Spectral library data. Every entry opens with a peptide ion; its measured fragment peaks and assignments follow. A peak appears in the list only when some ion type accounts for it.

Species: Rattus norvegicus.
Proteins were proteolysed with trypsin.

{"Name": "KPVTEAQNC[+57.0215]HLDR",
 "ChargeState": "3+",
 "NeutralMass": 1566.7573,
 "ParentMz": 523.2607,
 "peak_list": [[169.133, 100, "internal-PV-CO"], [175.118, 58, "y1"], [110.071, 46, "immonium H"], [173.128, 37, "internal-VT-CO"], [197.128, 34, "internal-PV"], [814.360, 27, "y6"], [540.287, 25, "y4"], [403.229, 25, "y3"], [231.097, 24, "internal-TE"], [1013.454, 24, "y8"], [1243.545, 24, "y10"], [290.145, 21, "y2"], [203.102, 20, "internal-TE-CO"], [201.123, 19, "internal-VT"], [700.317, 16, "y5"], [942.419, 14, "y7"], [622.276, 13, "y10(2+)"], [101.071, 12, "immonium Q"], [1142.498, 12, "y9"], [183.112, 11, "internal-VT-H2O"], [507.231, 11, "y8(2+)"], [298.175, 10, "internal-PVT"], [307.212, 9, "b3-H2O"], [101.107, 9, "a1"], [226.154, 9, "b2"], [133.043, 9, "immonium C(cam)"], [925.391, 8, "y7-NH3"], [209.128, 8, "b2-NH3"], [270.647, 8, "y4(2+)"], [200.103, 8, "internal-AQ"], [463.200, 7, "y7-NH3(2+)"], [302.134, 7, "internal-TEA"], [613.763, 7, "y10-NH3(2+)"], [102.055, 7, "immonium E"], [427.218, 6, "internal-PVTE"], [280.165, 6, "internal-PVT-H2O"], [626.350, 6, "b6"], [208.144, 5, "b2-H2O"], [555.311, 5, "b5"], [350.662, 5, "y5(2+)"], [273.118, 5, "y2-NH3"], [158.092, 5, "y1-NH3"], [1226.527, 5, "y10-NH3"], [298.096, 5, "internal-C[+57.0215]H"], [1342.616, 4, "y11"], [308.196, 4, "b3-NH3"]]}
Confidence: near certain

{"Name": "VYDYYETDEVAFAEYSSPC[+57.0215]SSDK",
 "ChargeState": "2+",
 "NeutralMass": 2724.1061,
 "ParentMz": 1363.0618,
 "peak_list": [[693.286, 100, "y6"], [136.076, 77, "immonium Y"], [378.165, 55, "b3"], [442.160, 29, "internal-YDY"], [279.097, 28, "internal-YD"], [867.348, 28, "y8"], [780.318, 26, "y7"], [263.138, 25, "b2"], [235.144, 24, "a2"], [293.114, 23, "internal-YE"], [547.180, 23, "internal-PC[+57.0215]SSD"], [436.204, 22, "y4"], [1030.412, 18, "y9"], [258.090, 17, "internal-PC[+57.0215]"], [1448.593, 15, "y13"], [327.133, 14, "internal-YY"], [299.138, 14, "internal-YY-CO"], [675.274, 14, "y6-H2O"], [1377.552, 13, "y12"], [596.232, 12, "y5"], [571.202, 12, "internal-DYYE"], [1231.493, 12, "y11 13C"], [1230.485, 11, "y11"]]}
Confidence: near certain

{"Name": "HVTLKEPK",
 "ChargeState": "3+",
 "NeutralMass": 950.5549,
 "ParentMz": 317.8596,
 "peak_list": [[129.102, 100, "y1-H2O"], [110.071, 83, "immonium H"], [237.134, 40, "b2"], [244.165, 30, "y2"], [209.139, 29, "a2"], [147.112, 24, "y1"], [130.086, 20, "y1-NH3"], [338.181, 17, "b3"], [355.196, 14, "y3-H2O"], [272.171, 12, "y7(3+)"], [226.154, 12, "y2-H2O"], [102.055, 9, "immonium E"], [354.705, 5, "b6(2+)"], [320.171, 5, "b3-H2O"], [472.276, 4, "internal-TLKE"], [101.107, 4, "immonium K"], [451.264, 3, "b4"], [433.255, 3, "b4-H2O"], [345.699, 3, "b6-H2O(2+)"], [227.138, 2, "y2-NH3"]]}
Confidence: near certain

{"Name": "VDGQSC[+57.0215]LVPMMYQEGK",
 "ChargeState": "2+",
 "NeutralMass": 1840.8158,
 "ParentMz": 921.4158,
 "peak_list": [[983.431, 100, "y8"], [229.101, 35, "internal-PM"], [215.102, 33, "b2"], [624.298, 27, "y5"], [301.114, 24, "internal-DGQ"], [360.140, 23, "internal-PMM"], [129.102, 23, "y1-H2O"], [461.234, 22, "y4"], [248.070, 21, "internal-SC[+57.0215]"], [101.071, 20, "immonium Q"], [444.207, 18, "y4-NH3"], [361.154, 17, "internal-SC[+57.0215]L"], [333.176, 16, "y3"], [136.076, 16, "immonium Y"], [755.338, 15, "y6"], [651.262, 14, "internal-PMMYQ"], [315.166, 14, "y3-H2O"], [780.304, 14, "internal-PMMYQE"], [204.134, 14, "y2"], [292.129, 14, "internal-YQ"], [274.121, 13, "internal-C[+57.0215]L"], [523.203, 13, "internal-PMMY"], [443.223, 12, "y4-H2O"], [186.087, 11, "internal-GQ"], [388.145, 10, "internal-DGQS"], [187.107, 10, "a2"], [201.105, 10, "internal-PM-CO"], [246.126, 10, "internal-C[+57.0215]L-CO"], [966.407, 9, "y8-NH3"], [421.172, 9, "internal-YQE"], [1082.498, 9, "y9"], [147.112, 8, "y1"], [104.053, 8, "immonium M"], [1195.580, 8, "y10"], [272.123, 7, "b3"], [173.055, 5, "internal-DG"]]}
Confidence: near certain

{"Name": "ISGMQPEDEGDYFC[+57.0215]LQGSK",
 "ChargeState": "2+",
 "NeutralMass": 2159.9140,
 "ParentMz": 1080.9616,
 "peak_list": [[104.053, 100, "immonium M"], [258.144, 100, "b3"], [240.133, 93, "b3-H2O"], [101.071, 70, "immonium Q"], [291.165, 57, "y3"], [1644.679, 46, "y14"], [692.338, 45, "y6"], [404.158, 45, "internal-SGMQ"], [136.075, 43, "immonium Y"], [276.100, 42, "internal-SGM"], [129.102, 39, "y1-H2O"], [342.128, 35, "internal-PED"], [643.219, 33, "internal-PEDEGD"], [361.189, 33, "a4"], [1002.466, 32, "y8"], [839.405, 31, "y7"], [532.308, 29, "y5"], [419.223, 28, "y4"], [1174.518, 28, "y10"], [402.198, 28, "y4-NH3"], [147.112, 27, "y1"], [201.123, 26, "b2"], [471.170, 25, "internal-YFC[+57.0215]"], [120.081, 21, "immonium F"], [389.184, 21, "b4"], [317.127, 19, "internal-GMQ"], [401.213, 18, "y4-H2O"], [173.128, 17, "a2"], [130.086, 17, "y1-NH3"], [183.112, 15, "b2-H2O"], [234.144, 13, "y2"], [517.242, 13, "b5"], [1303.559, 12, "y11"], [1418.596, 11, "y12"]]}
Confidence: near certain